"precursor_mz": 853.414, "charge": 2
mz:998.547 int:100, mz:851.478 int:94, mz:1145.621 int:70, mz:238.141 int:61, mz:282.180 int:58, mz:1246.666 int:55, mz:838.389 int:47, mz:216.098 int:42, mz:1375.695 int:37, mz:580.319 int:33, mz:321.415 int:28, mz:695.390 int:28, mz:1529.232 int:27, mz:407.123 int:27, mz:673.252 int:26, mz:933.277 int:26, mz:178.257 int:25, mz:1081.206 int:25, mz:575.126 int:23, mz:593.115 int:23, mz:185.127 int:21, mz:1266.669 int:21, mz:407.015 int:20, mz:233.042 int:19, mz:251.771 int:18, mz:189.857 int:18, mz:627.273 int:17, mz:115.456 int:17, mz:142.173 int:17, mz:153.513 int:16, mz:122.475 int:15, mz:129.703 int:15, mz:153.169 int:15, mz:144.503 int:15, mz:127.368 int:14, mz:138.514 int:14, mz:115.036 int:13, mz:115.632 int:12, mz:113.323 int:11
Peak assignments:
m/z 282.180: y2 +R[Label:13C(6)15N(4)]P
m/z 695.390: y5 +QWV
m/z 851.478: y7 +GV
m/z 998.547: y8 +F
m/z 1145.621: y9 +F
m/z 1246.666: y10 +T
m/z 1375.695: y11 +E
m/z 216.098: b2 +NT
Possible identities:
1. NTDETFFGVQWVR[Label:13C(6)15N(4)]P 99%
Cleavages seen: 8 of 13
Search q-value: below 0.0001
Precursor neutral mass: 1704.813 Da
Order not shown by the fragments: N1-T2, G8-V9, Q10-V12, R13-P14

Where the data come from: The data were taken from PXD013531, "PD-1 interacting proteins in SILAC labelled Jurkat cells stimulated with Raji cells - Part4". The sample was obtained from Homo sapiens. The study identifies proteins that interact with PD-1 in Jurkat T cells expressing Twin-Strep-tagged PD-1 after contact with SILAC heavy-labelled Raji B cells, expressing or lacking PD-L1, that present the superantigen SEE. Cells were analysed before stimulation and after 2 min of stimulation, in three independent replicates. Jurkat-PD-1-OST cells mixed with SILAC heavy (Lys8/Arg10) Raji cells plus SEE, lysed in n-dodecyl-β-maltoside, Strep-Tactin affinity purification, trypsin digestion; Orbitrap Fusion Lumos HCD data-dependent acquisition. Sample conditions: strain: Jurkat T cells with heavy-labelled Raji B cells; material: PD-1-OST affinity-purified complexes from cell lysate; extract: Strep-Tactin affinity purification. The proteins were cleaved with trypsin. Acquisition was done on Orbitrap Fusion Lumos. Multiply charged fragments may be listed at their singly charged m/z, since the data were charge-deconvoluted.